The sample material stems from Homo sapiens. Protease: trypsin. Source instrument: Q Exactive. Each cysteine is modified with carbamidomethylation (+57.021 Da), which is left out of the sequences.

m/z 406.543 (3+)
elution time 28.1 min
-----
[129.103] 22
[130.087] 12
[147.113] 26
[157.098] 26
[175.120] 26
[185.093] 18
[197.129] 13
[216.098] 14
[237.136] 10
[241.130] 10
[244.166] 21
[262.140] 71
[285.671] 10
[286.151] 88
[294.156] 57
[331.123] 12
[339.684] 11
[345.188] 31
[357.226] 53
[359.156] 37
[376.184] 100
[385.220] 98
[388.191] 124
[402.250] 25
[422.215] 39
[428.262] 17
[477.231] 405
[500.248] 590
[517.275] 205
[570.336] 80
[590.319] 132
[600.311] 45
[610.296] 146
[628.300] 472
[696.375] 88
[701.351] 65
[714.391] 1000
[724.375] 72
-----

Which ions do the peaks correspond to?
129.103 → y1-H2O
130.087 → y1-NH3
147.113 → y1
216.098 → internal TN
262.140 → y2
286.151 → b2
357.226 → a3
359.156 → y3-NH3
376.184 → y3
385.220 → b3
477.231 → y4
500.248 → b4
590.319 → y5
610.296 → b5-H2O
701.351 → y6-NH3

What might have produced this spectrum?
RQ(deam)VDQLTNDK [high, 99%]

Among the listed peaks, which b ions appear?
b2, b3 and b4.